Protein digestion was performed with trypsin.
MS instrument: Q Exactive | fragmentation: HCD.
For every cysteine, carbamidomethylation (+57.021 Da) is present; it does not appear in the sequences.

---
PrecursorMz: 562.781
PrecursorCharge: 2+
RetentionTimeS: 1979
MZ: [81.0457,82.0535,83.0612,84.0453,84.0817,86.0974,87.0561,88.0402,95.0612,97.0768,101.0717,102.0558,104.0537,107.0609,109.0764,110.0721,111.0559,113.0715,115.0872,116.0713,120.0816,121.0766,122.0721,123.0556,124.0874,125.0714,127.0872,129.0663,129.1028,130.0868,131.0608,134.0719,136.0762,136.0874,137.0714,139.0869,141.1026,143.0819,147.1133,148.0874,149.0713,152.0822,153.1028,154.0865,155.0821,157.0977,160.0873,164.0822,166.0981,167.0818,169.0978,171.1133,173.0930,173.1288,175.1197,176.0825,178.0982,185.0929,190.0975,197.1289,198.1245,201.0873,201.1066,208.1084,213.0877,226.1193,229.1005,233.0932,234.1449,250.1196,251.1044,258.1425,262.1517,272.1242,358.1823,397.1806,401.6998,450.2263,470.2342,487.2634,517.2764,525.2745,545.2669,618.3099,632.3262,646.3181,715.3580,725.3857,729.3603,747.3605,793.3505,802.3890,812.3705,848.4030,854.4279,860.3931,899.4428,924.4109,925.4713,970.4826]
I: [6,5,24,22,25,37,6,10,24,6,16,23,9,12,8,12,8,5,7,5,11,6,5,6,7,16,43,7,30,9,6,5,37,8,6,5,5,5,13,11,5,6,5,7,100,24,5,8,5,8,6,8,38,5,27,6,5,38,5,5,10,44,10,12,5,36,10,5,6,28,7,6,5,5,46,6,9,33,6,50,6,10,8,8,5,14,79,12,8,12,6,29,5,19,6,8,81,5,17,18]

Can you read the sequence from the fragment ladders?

Precursor neutral mass is 1123.547 Da (m/z 562.781, charge state 2+).

From the C-terminus, the y series, with water plus one proton (19.018) as its origin:
y1 175.1197: +156.1019 = R
y2 262.1517: +87.0320 = S
y4 487.2634: +225.1117 = possibly P + Q (order not shown)
y5 618.3099: +131.0465 = M
y6 715.3580: +97.0481 = P
y7 802.3890: +87.0310 = S
y8 899.4428: +97.0538 = P
y9 970.4826: +71.0398 = A
From the last y ion to the whole peptide (MH+): 154.07 = possibly G + P (order not shown)

Start at 1.007 (a proton) and follow the b series from the N-terminus:
b2 155.0821: +154.0748 = possibly G + P (order not shown)
b3 226.1193: +71.0372 = A

Result: <gap 154.0748>APSPM<gap 225.1117>SR, incomplete where a mass is shown.

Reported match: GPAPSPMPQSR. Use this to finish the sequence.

154.0748 = GP (calculated 154.074)
225.1117 = PQ (calculated 225.111)
Total: 1123.544 Da calculated, 1123.547 Da from the precursor.

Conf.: almost certain
Fragment annotation: 175.1197 [y1]; 262.1517 [y2]; 487.2634 [y4]; 618.3099 [y5]; 715.3580 [y6]; 358.1823 [y6(2+)]; 802.3890 [y7]; 401.6998 [y7(2+)]; 899.4428 [y8]; 450.2263 [y8(2+)]; 970.4826 [y9]; 155.0821 [b2]; 226.1193 [b3]; 470.2342 [y4-NH3]; 137.0714 [b2-H2O]; 208.1084 [b3-H2O]; 127.0872 [a2]; 198.1245 [a3]; 84.0453 [imm(Q-NH3)]; 101.0717 [imm(Q)]; 104.0537 [imm(M)]
Likely co-fragmented peptide: AEAESLYQSK, charge 2, m/z 563.28; its peaks: 147.1133 [y1]; 201.0873 [b2]; 234.1449 [y2]; 272.1242 [b3]; 725.3857 [y6]; 854.4279 [y7]; 925.4713 [y8]